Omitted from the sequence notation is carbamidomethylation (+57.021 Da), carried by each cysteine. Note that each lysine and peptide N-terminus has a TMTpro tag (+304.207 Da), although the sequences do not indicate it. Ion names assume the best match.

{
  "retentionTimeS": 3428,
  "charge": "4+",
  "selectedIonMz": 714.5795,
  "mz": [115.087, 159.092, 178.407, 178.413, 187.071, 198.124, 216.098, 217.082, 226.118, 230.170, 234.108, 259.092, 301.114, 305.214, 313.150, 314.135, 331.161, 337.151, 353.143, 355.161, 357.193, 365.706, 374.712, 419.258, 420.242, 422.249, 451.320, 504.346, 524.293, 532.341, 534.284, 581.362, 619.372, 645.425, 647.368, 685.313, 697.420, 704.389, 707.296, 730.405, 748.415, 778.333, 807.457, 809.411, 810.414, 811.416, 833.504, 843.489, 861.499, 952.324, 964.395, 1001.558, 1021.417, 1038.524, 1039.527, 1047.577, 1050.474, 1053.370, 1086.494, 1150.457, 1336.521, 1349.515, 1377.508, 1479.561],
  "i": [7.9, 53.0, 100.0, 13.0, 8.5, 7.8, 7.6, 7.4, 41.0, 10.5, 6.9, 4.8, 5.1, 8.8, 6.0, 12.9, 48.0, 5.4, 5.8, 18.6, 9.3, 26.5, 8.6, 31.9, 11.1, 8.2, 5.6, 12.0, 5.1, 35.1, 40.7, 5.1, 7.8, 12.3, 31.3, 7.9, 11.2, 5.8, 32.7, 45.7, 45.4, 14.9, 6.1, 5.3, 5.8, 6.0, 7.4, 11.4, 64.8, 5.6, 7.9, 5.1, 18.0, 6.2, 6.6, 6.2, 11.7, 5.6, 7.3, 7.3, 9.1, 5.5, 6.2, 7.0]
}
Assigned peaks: 234.108 is y2, 331.161 is y3, 685.313 is y6, 964.395 is y9, 1021.417 is y10, 1150.457 is y11, 1336.521 is y13, 420.242 is b1, 534.284 is b2, 647.368 is b3, 748.415 is b4, 861.499 is b5, 1047.577 is b6, 216.098 is y2-18, 217.082 is y2-17, 313.150 is y3-18, 314.135 is y3-17, 730.405 is b4-18, 843.489 is b5-18, 619.372 is a3, 833.504 is a5, 187.071 is internal AD, 198.124 is internal PQ-28, 226.118 is internal PQ, 259.092 is internal EE, 301.114 is internal ADN, 337.151 is internal PQE-18, 355.161 is internal PQE, 159.092 is imm W, 305.214 is cleaved tag
Interpretation: DNLTLWTADNAGEEGGEAPQEPQS with a sodium ion in place of a proton (+21.982 Da); the site is not settled
Match confidence: 90%
Source protein: 14-3-3 protein sigma (SFN, P31947)
Position in protein: 225-248
Organism: Homo sapiens
Measured neutral mass: 2854.289 Da

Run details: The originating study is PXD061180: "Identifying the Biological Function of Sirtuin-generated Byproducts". Species of origin: Homo sapiens. Recorded for this sample: strain: HCT116; material: cell lysate; extract: soluble fraction after 48-58 °C heat gradient; multiplexed treatments: water control, O-acetyl-ADP-ribose, ADP-ribose, nicotinamide, NAD, AMP (1 mM each). Protease used: trypsin. MS2 spectra: HCD, acquired on Orbitrap Fusion Lumos.